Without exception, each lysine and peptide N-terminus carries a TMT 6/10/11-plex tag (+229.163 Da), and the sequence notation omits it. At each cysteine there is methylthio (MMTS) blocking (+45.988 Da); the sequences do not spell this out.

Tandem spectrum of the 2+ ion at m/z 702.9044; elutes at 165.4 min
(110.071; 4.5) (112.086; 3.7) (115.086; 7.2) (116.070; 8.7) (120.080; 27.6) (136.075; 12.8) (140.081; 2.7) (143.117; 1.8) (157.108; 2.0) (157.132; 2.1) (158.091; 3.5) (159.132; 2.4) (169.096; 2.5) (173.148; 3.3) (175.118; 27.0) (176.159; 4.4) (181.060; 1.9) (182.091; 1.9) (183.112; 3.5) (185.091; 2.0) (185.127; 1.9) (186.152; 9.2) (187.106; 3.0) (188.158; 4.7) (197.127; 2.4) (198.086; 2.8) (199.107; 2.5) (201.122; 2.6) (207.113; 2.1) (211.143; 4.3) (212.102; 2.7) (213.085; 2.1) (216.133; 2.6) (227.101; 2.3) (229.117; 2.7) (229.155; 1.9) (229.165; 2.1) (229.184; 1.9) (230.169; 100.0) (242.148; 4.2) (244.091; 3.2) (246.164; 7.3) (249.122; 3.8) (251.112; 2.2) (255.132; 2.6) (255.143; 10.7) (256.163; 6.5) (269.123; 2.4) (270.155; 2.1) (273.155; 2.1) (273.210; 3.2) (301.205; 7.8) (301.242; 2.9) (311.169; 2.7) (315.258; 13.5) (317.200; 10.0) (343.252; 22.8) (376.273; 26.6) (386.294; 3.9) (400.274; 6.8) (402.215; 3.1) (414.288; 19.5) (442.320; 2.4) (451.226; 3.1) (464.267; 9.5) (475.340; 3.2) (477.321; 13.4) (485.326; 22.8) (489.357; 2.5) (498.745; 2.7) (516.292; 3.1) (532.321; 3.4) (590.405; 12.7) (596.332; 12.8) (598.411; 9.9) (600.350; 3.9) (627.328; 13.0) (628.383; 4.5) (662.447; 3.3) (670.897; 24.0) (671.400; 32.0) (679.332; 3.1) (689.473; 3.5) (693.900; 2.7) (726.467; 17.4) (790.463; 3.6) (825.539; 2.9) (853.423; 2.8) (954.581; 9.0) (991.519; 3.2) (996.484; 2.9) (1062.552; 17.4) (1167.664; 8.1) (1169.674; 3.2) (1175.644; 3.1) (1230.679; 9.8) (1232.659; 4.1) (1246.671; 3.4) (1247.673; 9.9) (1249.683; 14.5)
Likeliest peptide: LAALQVEFER
How sure: 0.75
Alternatives: IAALQVEFER (prob. 0.25)
Interpreted peaks (best match): {"230.169": "tag ion", "120.080": "imm(F)", "175.118": "y1", "343.252": "b1", "485.326": "b3", "414.288": "b2", "1062.552": "y9", "726.467": "b5", "315.258": "a1", "598.411": "b4", "1230.679": "b9", "954.581": "b7", "256.163": "internal AAL", "386.294": "a2", "112.086": "imm(R-NH3)", "158.091": "y1-NH3", "991.519": "y8", "451.226": "y3", "679.332": "y5", "825.539": "b6", "693.900": "precursor-H2O²⁺", "157.108": "y1-H2O"}
Probably mixed in: SFYPEEISSM[Oxidation]VLTK, 3+, precursor 702.38. Ions: y1 376.273, b2 464.267, y2 477.321, y3 590.405, b3 627.328, y4 689.473, b5 853.423

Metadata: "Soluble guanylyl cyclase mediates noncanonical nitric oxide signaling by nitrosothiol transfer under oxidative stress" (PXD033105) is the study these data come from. Species listed for the study: Mus musculus and Rattus norvegicus. The study asks how soluble guanylyl cyclase (GC1) alpha subunit transfers nitrosothiols to other proteins (transnitrosation) under oxidative stress, including to oxidized thioredoxin 1 and RhoA. Cysteine S-nitrosation targets were identified by TMT-labelled quantitative proteomics with biotin-switch enrichment of modified peptides. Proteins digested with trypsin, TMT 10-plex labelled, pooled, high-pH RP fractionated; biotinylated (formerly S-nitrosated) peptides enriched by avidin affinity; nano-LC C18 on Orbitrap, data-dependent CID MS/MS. Cleaved with trypsin. The mass spectrometer was Q Exactive HF.